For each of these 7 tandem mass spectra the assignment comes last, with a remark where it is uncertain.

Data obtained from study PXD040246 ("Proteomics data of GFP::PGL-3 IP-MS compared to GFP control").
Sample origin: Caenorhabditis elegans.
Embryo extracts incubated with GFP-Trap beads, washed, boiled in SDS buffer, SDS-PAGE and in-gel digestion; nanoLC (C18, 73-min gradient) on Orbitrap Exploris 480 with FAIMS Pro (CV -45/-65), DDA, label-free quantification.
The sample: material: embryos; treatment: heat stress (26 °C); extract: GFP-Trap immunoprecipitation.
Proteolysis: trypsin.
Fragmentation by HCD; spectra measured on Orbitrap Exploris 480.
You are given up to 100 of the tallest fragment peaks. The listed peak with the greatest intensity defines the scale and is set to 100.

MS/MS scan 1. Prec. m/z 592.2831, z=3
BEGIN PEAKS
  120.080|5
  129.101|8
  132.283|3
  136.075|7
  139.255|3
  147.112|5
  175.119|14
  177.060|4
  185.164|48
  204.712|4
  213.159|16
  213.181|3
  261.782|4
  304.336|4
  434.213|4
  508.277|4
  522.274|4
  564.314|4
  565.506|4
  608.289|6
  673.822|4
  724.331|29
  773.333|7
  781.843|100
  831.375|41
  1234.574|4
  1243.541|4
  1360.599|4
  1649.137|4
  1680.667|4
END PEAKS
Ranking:
  IVDTMYNATNNELVR with a sodium ion in place of a proton (+21.982 Da); the site is not settled (high)
Protein: Small ribosomal subunit protein eS8 (rps-8, P48156)
Protein's organism: Caenorhabditis elegans
Precursor neutral mass: 1773.827 Da
What each peak is:
  781.843 y13 2+
  185.164 a2
  831.375 y14 2+
  724.331 y12 2+
  213.159 b2
  175.119 y1
  773.333 y13-NH3 2+
  136.075 Y immonium
  608.289 y10 2+
  434.213 y7 2+

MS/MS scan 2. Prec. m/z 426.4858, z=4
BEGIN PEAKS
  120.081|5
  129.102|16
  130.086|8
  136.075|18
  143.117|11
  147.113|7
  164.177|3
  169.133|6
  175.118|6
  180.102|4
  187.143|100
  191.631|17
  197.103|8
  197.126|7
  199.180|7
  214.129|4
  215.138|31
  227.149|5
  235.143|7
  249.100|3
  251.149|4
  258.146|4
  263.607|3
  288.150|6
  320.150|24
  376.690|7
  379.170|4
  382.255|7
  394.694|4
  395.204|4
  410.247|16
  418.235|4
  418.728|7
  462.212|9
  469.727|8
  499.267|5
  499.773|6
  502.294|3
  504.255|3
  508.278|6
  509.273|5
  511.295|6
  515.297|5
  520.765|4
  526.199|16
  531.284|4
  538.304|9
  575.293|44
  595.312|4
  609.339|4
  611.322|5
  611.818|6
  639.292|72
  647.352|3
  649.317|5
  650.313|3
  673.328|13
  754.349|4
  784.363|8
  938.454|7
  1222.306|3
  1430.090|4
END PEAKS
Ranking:
  GRPVAGIIHQPYHEK as its M+1 isotope (very high)
Matched intensity: 24%
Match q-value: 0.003
Protein: 3'(2'),5'-bisphosphate nucleotidase 1 (bpnt-1, Q23493)
Protein's organism: Caenorhabditis elegans
Precursor neutral mass: 1701.914 Da (M+1 peak)
What each peak is:
  136.075 Y immonium
  410.247 b4
  129.102 y1-H2O
  673.328 y5
  538.304 b6
  469.727 y7 2+
  197.103 b2-NH3
  784.363 y6-NH3
  130.086 y1-NH3
  147.113 y1
  938.454 y7
  382.255 a4
  611.818 y10 2+ iso1
  611.322 y10 2+
  515.297 b10 2+
  214.129 b2
  395.204 y3-H2O
  258.146 y2-H2O

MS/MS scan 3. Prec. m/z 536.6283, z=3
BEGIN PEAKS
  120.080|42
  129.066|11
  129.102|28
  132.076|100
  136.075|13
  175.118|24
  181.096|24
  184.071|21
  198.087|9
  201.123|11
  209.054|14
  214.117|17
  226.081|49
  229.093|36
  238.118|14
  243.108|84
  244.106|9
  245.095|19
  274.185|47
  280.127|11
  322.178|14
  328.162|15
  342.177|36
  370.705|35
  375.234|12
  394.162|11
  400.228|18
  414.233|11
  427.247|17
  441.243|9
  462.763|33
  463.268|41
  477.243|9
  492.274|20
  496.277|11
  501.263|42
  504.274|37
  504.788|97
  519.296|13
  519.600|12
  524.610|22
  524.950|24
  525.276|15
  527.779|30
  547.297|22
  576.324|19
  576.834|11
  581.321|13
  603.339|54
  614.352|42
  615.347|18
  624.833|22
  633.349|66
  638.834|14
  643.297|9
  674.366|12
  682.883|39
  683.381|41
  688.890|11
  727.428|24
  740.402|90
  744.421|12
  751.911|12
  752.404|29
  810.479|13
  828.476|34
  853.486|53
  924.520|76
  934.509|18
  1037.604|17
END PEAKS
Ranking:
  NQVNNLAIHVESLR as its M+1 isotope (very high)
Matched intensity: 49%
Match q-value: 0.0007
Protein: Dipeptidyl Peptidase Four (IV) family (dpf-7, H2L0B1)
Protein's organism: Caenorhabditis elegans
Precursor neutral mass: 1606.863 Da (M+1 peak)
What each peak is:
  740.402 y6
  243.108 b2
  924.520 y8
  633.349 y11 2+
  603.339 y5
  853.486 y7
  226.081 b2-NH3
  463.268 y8 2+ iso1
  683.381 y12 2+ iso1
  682.883 y12 2+
  504.274 y4
  229.093 internal-NN
  342.177 b3
  370.705 y6 2+
  462.763 y8 2+
  175.118 y1
  624.833 y11-NH3 2+
  576.324 y10 2+
  427.247 y7 2+
  1037.604 y9
  214.117 internal-VN
  328.162 internal-VNN
  674.366 y12-NH3 2+
  375.234 y3
  201.123 internal-SL
  441.243 internal-VNNL

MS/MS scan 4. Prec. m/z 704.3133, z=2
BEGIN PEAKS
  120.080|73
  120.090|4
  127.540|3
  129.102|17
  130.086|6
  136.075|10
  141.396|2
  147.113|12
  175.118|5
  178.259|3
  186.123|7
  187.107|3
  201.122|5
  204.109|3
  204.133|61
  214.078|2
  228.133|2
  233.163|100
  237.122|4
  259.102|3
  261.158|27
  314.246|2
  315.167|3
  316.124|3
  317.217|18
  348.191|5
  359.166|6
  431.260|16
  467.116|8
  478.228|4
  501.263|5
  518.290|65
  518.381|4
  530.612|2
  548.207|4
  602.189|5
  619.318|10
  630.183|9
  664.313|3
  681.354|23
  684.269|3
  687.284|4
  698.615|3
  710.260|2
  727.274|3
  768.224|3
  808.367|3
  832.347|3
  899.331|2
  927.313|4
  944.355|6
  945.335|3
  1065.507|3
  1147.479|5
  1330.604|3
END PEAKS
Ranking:
  FISGNGC[Trioxidation]YSNIGK (high)
Matched intensity: 79%
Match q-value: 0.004
Protein: Zinc metalloproteinase nas-34 (hch-1, Q21059)
Protein's organism: Caenorhabditis elegans
Precursor neutral mass: 1406.612 Da
What each peak is:
  233.163 a2
  120.080 F immonium
  518.290 y5
  204.133 y2
  261.158 b2
  681.354 y6
  317.217 y3
  129.102 y1-H2O
  431.260 y4
  147.113 y1
  136.075 Y immonium
  186.123 y2-H2O
  130.086 y1-NH3
  201.122 internal-IS
  501.263 y5-NH3
  348.191 b3
  478.228 internal-YSNI
  832.347 y7
  316.124 internal-SGNG
  187.107 y2-NH3
  727.274 b7
  259.102 internal-SGN
  315.167 internal-SNI
  228.133 internal-NI

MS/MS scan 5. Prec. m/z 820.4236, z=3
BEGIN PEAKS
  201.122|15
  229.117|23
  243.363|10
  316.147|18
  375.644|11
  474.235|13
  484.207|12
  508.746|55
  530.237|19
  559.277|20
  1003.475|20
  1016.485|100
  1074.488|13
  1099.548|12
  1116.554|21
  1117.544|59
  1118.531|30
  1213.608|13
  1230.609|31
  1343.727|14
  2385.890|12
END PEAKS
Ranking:
  IDSVDPFTQLLLTPQE[Carbamidomethyl]ESIEK (very low)
  IDSVDPFTQLLLTPQEE[Carbamidomethyl]SIEK (very low)
  IDSVDPFTQLLLTPQEESIE[Carbamidomethyl]K (very low)
Precursor neutral mass: 2458.249 Da
What each peak is (top candidate):
  1016.485 y8
  1117.544 y9
  508.746 y8 2+
  1230.609 y10
  229.117 b2
  1116.554 b10
  1003.475 b9
  559.277 y9 2+
  530.237 b5
  316.147 b3
  201.122 a2
  1343.727 y11
  474.235 internal-PFTQ
  1213.608 y10-NH3
  1099.548 b10-NH3

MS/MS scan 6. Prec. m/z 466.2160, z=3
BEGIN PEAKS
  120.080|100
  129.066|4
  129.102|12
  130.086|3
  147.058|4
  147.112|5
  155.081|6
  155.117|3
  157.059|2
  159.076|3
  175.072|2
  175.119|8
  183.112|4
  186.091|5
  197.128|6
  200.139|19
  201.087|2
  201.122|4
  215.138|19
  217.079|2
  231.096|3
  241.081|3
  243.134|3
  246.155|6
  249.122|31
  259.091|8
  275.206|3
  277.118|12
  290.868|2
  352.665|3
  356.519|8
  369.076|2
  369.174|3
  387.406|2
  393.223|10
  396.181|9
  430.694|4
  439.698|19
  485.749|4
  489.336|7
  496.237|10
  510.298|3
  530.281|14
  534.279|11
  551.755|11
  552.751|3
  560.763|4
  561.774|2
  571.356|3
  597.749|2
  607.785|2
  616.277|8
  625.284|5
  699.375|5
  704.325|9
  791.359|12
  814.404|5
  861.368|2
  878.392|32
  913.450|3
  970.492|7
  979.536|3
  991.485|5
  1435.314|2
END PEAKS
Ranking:
  FEEISSC[Propionamide]HFAR (high)
Matched intensity: 70%
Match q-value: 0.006
Precursor neutral mass: 1395.626 Da
What each peak is:
  120.080 F immonium
  878.392 y7
  249.122 a2
  439.698 y7 2+
  215.138 internal-EI-CO
  530.281 y4
  791.359 y6
  277.118 b2
  551.755 y9-H2O 2+
  393.223 y3
  496.237 y8 2+
  396.181 y6 2+
  704.325 y5
  259.091 internal-EE
  616.277 y10-H2O 2+
  175.119 y1
  246.155 y2
  625.284 y10 2+
  991.485 y8
  560.763 y9 2+
  183.112 internal-IS-H2O
  430.694 y7-H2O 2+
  201.122 internal-IS
  241.081 internal-EE-H2O
  231.096 internal-EE-CO
  352.665 y5 2+
  243.134 internal-EI
  861.368 y7-NH3
  175.072 internal-SS
  157.059 internal-SS-H2O

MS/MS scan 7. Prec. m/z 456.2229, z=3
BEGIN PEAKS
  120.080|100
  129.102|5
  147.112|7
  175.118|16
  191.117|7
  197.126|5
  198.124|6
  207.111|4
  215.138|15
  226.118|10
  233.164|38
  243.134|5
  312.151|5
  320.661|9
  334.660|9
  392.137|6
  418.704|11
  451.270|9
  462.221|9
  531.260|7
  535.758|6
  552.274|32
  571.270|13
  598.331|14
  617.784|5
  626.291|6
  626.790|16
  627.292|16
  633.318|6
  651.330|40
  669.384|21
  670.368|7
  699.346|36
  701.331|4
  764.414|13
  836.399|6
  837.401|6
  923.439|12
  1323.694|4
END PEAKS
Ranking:
  PQAFSHFTFER (very high)
Matched intensity: 57%
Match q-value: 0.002
Protein: Eukaryotic elongation factor 2 kinase (efk-1, O01991)
Protein's organism: Caenorhabditis elegans
Precursor neutral mass: 1365.647 Da
What each peak is:
  120.080 F immonium
  699.346 y5
  552.274 y4
  627.292 y10-NH3 2+ iso1
  175.118 y1
  626.790 y10-NH3 2+
  571.270 y9 2+
  923.439 y7
  418.704 y6 2+
  226.118 b2
  334.660 b6 2+
  462.221 y7 2+
  531.260 b5
  626.291 y10-H2O 2+
  198.124 a2
  836.399 y6
  535.758 y8 2+